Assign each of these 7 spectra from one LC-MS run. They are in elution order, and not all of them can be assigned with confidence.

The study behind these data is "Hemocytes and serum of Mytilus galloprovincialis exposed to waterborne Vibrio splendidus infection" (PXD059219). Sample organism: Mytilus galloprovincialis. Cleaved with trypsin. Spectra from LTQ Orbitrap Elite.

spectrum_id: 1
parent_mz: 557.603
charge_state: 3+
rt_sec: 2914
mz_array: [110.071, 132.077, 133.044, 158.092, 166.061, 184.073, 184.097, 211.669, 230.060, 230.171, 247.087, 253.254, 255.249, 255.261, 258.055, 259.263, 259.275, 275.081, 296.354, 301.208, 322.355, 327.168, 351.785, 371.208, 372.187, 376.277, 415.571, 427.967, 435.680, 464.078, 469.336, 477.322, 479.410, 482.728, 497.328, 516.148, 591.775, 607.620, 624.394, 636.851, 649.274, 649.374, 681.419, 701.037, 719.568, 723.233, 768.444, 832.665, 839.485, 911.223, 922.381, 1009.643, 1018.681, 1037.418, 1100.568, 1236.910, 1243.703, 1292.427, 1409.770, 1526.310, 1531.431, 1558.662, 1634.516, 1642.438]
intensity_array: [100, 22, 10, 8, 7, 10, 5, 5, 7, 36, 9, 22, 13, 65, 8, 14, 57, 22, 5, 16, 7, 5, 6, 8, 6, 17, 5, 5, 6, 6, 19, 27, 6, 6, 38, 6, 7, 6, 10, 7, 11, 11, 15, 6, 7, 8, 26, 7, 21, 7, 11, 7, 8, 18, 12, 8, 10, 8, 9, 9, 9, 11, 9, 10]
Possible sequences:
#1 (+229.16)-APVHDC(+57.02)IGEQC(+57.02)R (65%)
Peak labels:
  110.071 imm. H
  133.044 imm. C(cam)
  158.092 y1-NH3
  230.171 intact tag
  301.208 b1
  469.336 a3
  497.328 b3
  649.274 y5
  922.381 y7
  1037.418 y8

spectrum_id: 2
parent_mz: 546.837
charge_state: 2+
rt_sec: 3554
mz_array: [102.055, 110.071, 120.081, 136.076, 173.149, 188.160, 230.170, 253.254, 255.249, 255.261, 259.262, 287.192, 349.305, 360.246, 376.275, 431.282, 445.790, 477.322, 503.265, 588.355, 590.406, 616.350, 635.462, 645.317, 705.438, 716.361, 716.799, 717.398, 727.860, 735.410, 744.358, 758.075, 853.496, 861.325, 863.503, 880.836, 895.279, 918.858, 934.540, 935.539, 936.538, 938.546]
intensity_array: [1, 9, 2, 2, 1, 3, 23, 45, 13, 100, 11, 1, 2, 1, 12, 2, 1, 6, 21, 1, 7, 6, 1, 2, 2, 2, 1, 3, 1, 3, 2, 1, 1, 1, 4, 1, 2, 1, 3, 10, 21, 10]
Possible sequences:
#1 FLQNLTK(+229.16) (85%)
Molecular formula: C48[13C]4H86N11[15N]O13; Calculated monoisotopic mass: 1091.6542 Da; Explained intensity: 23%; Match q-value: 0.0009
Peak labels:
  120.081 imm. F
  230.170 intact tag
  376.275 y1
  477.322 y2
  503.265 b4
  588.355 a5
  590.406 y3
  616.350 b5
  717.398 b6

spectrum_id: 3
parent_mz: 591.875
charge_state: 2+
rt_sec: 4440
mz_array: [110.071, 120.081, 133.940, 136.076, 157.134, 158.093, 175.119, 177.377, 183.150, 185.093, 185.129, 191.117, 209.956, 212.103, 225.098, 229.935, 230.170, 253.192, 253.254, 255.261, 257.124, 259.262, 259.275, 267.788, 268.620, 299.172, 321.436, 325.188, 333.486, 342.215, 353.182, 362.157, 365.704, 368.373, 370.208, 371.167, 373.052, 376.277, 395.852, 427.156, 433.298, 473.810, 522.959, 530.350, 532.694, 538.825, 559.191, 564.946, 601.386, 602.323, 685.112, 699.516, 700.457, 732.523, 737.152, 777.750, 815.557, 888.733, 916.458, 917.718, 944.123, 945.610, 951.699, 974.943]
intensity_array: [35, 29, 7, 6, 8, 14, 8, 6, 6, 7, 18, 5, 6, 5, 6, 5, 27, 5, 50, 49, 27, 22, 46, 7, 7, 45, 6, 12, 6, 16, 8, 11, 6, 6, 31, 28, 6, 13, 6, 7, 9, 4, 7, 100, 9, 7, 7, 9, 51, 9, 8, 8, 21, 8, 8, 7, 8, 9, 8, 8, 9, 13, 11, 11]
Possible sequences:
#1 IANAIVAPGK(+229.16) (99%)
Molecular formula: C51[13C]4H96N13[15N]O14; Calculated monoisotopic mass: 1181.7335 Da; Explained intensity: 40%; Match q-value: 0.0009
Peak labels:
  157.134 a2
  185.129 b2
  230.170 intact tag
  257.124 int. ANA
  299.172 b3
  325.188 int. VAPG
  342.215 y5-NH3++
  353.182 b4-NH3
  370.208 b4
  376.277 y1
  433.298 y2
  530.350 y3
  601.386 y4
  700.457 y5

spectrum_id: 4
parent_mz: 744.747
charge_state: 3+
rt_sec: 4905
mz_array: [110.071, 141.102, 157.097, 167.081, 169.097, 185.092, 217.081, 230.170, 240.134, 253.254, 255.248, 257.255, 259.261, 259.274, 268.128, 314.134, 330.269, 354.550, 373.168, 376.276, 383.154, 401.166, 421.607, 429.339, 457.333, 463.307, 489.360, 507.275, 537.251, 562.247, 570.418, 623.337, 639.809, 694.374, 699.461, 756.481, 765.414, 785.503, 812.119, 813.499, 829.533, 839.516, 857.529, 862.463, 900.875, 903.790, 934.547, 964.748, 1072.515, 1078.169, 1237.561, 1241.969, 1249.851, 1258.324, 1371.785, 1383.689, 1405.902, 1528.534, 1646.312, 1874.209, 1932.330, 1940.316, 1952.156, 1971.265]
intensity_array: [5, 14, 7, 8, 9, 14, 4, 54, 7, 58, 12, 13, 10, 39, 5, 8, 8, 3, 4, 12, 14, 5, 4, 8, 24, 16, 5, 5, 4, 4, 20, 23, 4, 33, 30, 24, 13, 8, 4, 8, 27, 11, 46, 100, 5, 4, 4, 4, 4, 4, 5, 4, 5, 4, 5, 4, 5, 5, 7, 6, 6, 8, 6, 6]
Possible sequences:
#1 K(+229.16)VIEGTPSESLPAAC(+57.02)SK(+229.16) (98%)
Molecular formula: C91[13C]8H168N22[15N]2O31S; Calculated monoisotopic mass: 2231.2237 Da; Explained intensity: 63%; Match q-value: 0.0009
Peak labels:
  141.102 int. PA-CO
  157.097 int. PS-CO
  167.081 int. PS-H2O
  169.097 int. PA
  185.092 int. PS
  217.081 int. SE
  230.170 intact tag
  240.134 int. PAA
  314.134 int. PSE
  330.269 a1
  376.276 y1
  401.166 int. PSES
  429.339 a2
  457.333 b2
  463.307 y2
  570.418 b3
  623.337 y3
  694.374 y4
  699.461 b4
  756.481 b5
  765.414 y5
  829.533 a6
  839.516 b6-H2O
  857.529 b6
  862.463 y6

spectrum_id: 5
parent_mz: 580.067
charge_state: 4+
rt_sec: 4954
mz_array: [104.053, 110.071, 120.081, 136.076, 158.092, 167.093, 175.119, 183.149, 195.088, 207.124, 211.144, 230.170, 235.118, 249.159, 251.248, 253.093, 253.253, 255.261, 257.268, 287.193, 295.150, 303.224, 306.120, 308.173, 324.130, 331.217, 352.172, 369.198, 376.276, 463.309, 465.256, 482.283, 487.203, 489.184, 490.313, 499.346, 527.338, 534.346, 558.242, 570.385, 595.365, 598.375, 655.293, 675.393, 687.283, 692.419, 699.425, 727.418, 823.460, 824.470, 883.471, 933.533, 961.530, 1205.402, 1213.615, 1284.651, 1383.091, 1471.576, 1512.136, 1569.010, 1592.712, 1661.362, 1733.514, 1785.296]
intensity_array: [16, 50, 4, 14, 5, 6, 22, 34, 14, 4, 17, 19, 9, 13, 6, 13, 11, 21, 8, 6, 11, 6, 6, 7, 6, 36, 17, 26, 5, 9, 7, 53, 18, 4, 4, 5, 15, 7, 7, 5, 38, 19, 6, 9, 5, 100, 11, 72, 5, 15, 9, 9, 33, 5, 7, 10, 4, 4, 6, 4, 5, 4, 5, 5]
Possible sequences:
#1 (+229.16)-TPVAEPHHDAPLMPIIGHR (99%)
Molecular formula: C101[13C]4H166N29[15N]O27S; Calculated monoisotopic mass: 2316.2364 Da; Explained intensity: 81%; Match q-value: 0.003; Protein: C1q domain-containing protein (MGAL_10B068460, A0A8B6BRR3); Organism: Mytilus galloprovincialis
Peak labels:
  104.053 imm. M
  110.071 imm. H
  158.092 y1-NH3
  167.093 int. GH-CO
  175.119 y1
  183.149 int. PL-CO
  195.088 int. GH
  207.124 int. PH-CO
  211.144 int. PL
  230.170 intact tag
  235.118 int. PH
  253.093 int. HD
  295.150 y2-NH3
  303.224 a1
  308.173 int. IGH
  324.130 int. HDA
  331.217 b1
  352.172 y3-NH3
  369.198 y3
  465.256 y4-NH3
  482.283 y4
  487.203 int. PHHD
  499.346 a3
  527.338 b3
  558.242 int. PHHDA
  595.365 y5
  598.375 b4
  655.293 int. PHHDAP
  675.393 y6-NH3
  692.419 y6
  699.425 a5
  727.418 b5
  823.460 y7
  824.470 b6
  933.533 a7
  961.530 b7
  1213.615 b9
  1284.651 b10

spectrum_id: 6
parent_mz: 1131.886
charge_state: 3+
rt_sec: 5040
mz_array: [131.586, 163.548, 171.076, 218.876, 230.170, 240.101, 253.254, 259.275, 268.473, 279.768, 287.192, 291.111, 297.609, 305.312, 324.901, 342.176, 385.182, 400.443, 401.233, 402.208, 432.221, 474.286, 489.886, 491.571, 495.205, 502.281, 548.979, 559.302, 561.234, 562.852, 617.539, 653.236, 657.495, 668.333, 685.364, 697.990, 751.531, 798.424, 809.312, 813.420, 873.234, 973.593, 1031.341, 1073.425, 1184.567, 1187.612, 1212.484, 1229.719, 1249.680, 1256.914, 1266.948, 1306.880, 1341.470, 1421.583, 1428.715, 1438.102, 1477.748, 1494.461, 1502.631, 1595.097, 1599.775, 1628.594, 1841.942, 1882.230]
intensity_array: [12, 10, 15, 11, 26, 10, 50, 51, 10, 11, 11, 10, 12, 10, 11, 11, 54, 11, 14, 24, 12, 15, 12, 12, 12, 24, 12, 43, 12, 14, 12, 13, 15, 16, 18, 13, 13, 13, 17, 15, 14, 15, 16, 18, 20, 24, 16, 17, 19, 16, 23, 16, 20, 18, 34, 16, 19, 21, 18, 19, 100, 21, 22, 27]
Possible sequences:
#1 (+229.16)-GNTGPP(+15.99)GATGEAGGRGPDGNP(+15.99)GAAGFVGAP(+15.99)GIP(+15.99)GGR (35%)
Peak labels:
  230.170 intact tag
  287.192 b1
  385.182 y4-NH3
  401.233 b2
  402.208 y4
  474.286 a3
  502.281 b3
  559.302 b4
  668.333 y7-NH3
  685.364 y7
  813.420 y9
  1184.567 b11
  1187.612 y13
  1428.715 y16
  1599.775 y18

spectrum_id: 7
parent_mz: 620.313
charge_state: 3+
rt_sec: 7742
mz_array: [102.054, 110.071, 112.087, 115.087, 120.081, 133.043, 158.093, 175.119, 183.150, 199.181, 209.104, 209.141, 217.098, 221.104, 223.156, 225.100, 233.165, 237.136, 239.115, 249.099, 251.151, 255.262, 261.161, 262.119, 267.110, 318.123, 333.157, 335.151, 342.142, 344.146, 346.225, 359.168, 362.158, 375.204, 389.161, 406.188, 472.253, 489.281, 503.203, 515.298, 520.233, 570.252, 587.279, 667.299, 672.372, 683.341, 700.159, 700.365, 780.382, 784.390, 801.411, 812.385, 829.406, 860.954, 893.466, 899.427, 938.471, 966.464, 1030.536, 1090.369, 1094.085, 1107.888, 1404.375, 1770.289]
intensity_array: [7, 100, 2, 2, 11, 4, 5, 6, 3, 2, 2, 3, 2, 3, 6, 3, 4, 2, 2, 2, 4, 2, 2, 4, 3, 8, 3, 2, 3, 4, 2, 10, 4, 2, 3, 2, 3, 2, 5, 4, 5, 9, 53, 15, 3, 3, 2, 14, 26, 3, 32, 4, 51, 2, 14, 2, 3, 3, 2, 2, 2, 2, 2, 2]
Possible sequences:
#1 RSDLDLEHLLFNAC(+57.02)R (99%)
Molecular formula: C79H127N25O25S; Calculated monoisotopic mass: 1857.9156 Da; Explained intensity: 89%; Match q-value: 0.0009
Peak labels:
  102.054 imm. E
  110.071 imm. H
  112.087 imm. R-NH3
  120.081 imm. F
  133.043 imm. C(cam)
  158.093 y1-NH3
  175.119 y1
  223.156 int. HL-CO
  233.165 int. LF-CO
  239.115 int. EH-CO
  249.099 int. EH-H2O
  251.151 int. HL
  261.161 int. LF
  262.119 int. FN
  267.110 int. EH
  318.123 y2-NH3
  333.157 int. FNA
  335.151 y2
  342.142 b3-NH3
  344.146 int. DLD
  359.168 b3
  375.204 int. LFN
  389.161 y3-NH3
  406.188 y3
  472.253 b4
  503.203 y4-NH3
  520.233 y4
  570.252 b5-NH3
  587.279 b5
  667.299 y5
  672.372 a6
  683.341 b6-NH3
  700.365 b6
  780.382 y6
  801.411 a7
  812.385 b7-NH3
  829.406 b7
  893.466 y7
  938.471 a8
  966.464 b8
  1030.536 y8